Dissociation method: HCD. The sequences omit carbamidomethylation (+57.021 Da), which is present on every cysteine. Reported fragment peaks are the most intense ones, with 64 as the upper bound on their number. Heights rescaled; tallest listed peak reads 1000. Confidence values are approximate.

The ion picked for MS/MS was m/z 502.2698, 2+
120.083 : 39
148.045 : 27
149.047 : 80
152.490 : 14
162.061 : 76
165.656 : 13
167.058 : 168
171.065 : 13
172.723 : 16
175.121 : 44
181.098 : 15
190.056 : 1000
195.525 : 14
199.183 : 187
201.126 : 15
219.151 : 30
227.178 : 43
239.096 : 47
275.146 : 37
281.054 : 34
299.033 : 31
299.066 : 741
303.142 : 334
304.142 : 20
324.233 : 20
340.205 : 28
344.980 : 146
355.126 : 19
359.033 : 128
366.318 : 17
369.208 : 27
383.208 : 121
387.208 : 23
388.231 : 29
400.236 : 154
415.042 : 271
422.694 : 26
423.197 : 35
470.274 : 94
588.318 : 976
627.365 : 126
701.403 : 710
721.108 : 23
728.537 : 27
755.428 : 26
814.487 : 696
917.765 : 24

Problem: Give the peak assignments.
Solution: y1 = 175.121 | y3 = 400.236 | y5 = 588.318 | y6 = 701.403 | y7 = 814.487 | b1 = 190.056 | b2 = 303.142 | y3-NH3 = 383.208 | a1 = 162.061 | a2 = 275.146 | a3 = 388.231 | parent-CH4SO^2 = 470.274 | internal-II-CO = 199.183 | internal-IS = 201.126 | internal-II = 227.178

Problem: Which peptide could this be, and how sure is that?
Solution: [+42.0106]-M[+15.9949]IISTPQR 0.98

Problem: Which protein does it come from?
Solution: Transcription factor Dp-2 (TFDP2, Q14188), residues 62 to 69.

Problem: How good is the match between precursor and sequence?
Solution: We calculate m/z 502.2657, so the error is +8.2 ppm.